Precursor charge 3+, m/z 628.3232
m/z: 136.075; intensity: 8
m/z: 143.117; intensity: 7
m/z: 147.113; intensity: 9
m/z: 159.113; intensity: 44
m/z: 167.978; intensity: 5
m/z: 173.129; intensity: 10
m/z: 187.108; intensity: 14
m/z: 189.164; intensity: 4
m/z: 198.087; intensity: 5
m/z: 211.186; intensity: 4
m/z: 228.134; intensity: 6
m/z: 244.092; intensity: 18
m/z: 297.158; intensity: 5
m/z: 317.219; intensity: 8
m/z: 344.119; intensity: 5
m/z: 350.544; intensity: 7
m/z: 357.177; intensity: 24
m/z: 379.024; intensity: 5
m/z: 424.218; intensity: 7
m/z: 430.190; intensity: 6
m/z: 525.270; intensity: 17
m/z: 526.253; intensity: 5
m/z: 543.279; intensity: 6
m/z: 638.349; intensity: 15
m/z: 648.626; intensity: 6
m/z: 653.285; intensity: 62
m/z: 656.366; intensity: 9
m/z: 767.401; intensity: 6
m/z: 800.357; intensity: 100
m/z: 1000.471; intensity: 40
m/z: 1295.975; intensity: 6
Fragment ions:
147.113 y1 +K
424.218 y3 +NY
653.285 y5 +GD[+57.0215]
800.357 y6 +F
1000.471 y8 +SL
187.108 b2 +SV
430.190 b4 +DQ
543.279 b5 +L
656.366 b6 +I
525.270 b5-H2O
526.253 b5-NH3
638.349 b6-H2O
159.113 a2
228.134 int VQ
244.092 int DQ
344.119 int GD[+57.0215]N
357.177 int DQL
136.075 Y immonium
Proposed sequence: SVDQLIVQSLFGD[+57.0215]NYK, 0.75 / other, 0.25

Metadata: Species of origin: Flavobacterium johnsoniae. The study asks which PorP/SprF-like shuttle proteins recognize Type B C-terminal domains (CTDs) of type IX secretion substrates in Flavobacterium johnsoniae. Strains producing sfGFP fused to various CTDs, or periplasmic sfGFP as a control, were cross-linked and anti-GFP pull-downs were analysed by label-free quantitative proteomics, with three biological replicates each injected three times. Experimental condition: strain: CJ1827 (streptomycin-resistant derivative of ATCC 17061); material: cell lysate; medium: Casitone Yeast Extract (CYE); extract: anti-GFP co-immunoprecipitation after DSSO cross-linking. Peptides were produced with trypsin as the protease. The spectra were recorded on Q Exactive Plus. Where isotope peaks gave a fragment's charge, it was converted to its singly charged m/z.